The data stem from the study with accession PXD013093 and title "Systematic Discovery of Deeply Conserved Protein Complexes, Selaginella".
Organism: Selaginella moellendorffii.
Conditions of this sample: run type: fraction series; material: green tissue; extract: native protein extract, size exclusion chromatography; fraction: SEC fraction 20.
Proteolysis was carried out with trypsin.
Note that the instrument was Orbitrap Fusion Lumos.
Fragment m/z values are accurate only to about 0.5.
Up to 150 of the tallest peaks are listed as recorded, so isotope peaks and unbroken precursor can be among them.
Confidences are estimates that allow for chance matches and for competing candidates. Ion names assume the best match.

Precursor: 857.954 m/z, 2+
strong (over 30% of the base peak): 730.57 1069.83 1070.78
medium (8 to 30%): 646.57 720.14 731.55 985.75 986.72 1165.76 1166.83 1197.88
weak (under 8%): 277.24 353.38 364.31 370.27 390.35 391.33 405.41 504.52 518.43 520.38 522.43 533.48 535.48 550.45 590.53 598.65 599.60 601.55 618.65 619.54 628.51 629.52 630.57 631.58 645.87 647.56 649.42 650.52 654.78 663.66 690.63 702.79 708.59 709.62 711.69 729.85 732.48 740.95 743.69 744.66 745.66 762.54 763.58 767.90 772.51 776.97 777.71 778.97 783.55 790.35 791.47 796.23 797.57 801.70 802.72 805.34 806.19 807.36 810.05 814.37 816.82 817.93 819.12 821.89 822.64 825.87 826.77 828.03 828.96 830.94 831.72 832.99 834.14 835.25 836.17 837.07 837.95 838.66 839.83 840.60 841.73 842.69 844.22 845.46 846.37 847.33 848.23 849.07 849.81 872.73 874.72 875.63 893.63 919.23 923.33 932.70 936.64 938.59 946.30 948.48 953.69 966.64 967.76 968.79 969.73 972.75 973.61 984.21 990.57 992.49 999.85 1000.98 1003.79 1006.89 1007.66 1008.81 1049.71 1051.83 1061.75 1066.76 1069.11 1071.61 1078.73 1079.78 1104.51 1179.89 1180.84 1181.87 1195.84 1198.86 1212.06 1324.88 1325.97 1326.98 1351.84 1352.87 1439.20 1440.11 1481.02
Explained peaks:
504.52,y(4)
730.57,y(6)
972.75,y(8)
1069.83,y(9)
1197.88,y(10)
1325.97,y(11)
720.14,y(12)^2
390.35,b(3)
518.43,b(4)
646.57,b(5)
743.69,b(6)
985.75,b(8)
1051.83,y(9)-H2O
1180.84,y(10)-NH3
628.51,b(5)-H2O
629.52,b(5)-NH3
967.76,b(8)-H2O
968.79,b(8)-NH3
618.65,a(5)
630.57,b(5)-NH3 iso1
647.56,b(5) iso1
731.55,y(6) iso1
969.73,b(8)-NH3 iso1
973.61,y(8) iso1
986.72,b(8) iso1
1070.78,y(9) iso1
1181.87,y(10)-NH3 iso1
1198.86,y(10) iso1
1326.98,y(11) iso1
Interpretation: LYLQQPLEPESELR
Assignment confidence: confident
Modifications: none | Bond coverage: 7 of 13 | Protein match: GRAM domain-containing protein (SELMODRAFT_109689, D8S6U6) | Protein's organism: Selaginella moellendorffii | Neutral mass: 1713.893 Da | Residues the ladder does not order: L1-Y2, L7-E8, P9-E10, S11-R14